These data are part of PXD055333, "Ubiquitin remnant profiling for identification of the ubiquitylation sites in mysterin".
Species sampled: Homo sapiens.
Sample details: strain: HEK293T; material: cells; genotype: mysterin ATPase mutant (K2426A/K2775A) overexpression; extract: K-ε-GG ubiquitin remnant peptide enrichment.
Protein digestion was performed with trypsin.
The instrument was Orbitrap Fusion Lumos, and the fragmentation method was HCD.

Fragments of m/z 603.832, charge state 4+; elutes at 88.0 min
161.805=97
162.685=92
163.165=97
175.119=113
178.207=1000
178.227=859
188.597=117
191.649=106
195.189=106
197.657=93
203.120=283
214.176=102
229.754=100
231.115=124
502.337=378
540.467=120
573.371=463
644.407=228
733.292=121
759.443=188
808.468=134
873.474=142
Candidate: MVINHLEK(+114.04)LFVTNDAATILR (confidence 90%)
Share of listed intensity explained: 38% | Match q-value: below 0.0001 | Protein match: T-complex protein 1 subunit theta (CCT8, P50990) | Order not shown by the fragments: M1-V2, I3-T12, T17-L19
Peak identities:
* 175.119 = y1
* 502.337 = y4
* 573.371 = y5
* 644.407 = y6
* 759.443 = y7
* 873.474 = y8
* 231.115 = b2
* 203.120 = a2